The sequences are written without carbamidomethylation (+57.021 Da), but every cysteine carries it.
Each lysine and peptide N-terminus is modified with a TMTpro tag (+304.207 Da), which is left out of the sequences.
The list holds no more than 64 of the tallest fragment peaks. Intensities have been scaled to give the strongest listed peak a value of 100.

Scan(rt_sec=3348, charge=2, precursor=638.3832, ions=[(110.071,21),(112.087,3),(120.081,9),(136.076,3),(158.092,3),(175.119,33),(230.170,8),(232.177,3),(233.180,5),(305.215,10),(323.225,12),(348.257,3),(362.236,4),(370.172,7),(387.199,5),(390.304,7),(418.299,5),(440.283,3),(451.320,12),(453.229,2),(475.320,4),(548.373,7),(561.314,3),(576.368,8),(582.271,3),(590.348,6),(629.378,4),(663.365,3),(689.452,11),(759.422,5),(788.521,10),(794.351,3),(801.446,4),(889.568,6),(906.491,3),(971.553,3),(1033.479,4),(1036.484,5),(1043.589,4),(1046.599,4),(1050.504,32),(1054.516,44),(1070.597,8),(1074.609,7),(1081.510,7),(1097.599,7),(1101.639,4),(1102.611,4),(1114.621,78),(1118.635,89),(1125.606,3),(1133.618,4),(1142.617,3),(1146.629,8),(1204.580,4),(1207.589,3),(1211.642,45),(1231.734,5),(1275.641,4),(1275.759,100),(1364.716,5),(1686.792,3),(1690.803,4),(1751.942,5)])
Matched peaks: imm(R-NH3) = 112.087; y(1)-NH3+ = 158.092; y(1)+ = 175.119; cleaved tag = 305.215; b(1)+ = 362.236; y(3)-NH3+ = 370.172; y(3)+ = 387.199; b(2)+ = 475.320; a(3)+ = 548.373; b(3)+ = 576.368; parent-H2O++ = 629.378; b(4)+ = 689.452; b(5)+ = 788.521; y(7)+ = 801.446; b(6)+ = 889.568; b(8)+ = 1101.639; parent+ = 1275.759
Peptide call: GITIVTPDR (80%)
Neutral mass: 1274.752 Da

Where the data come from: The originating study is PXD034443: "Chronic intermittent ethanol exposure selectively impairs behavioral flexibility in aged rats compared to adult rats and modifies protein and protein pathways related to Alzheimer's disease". The sample derives from Rattus norvegicus. Sample conditions: material: hippocampus; time: aged (70 weeks old at start); tmt mix: ethanol gavage and water gavage rats; fraction: 4. Proteins were cut into peptides with trypsin. Instrument used: Q Exactive HF.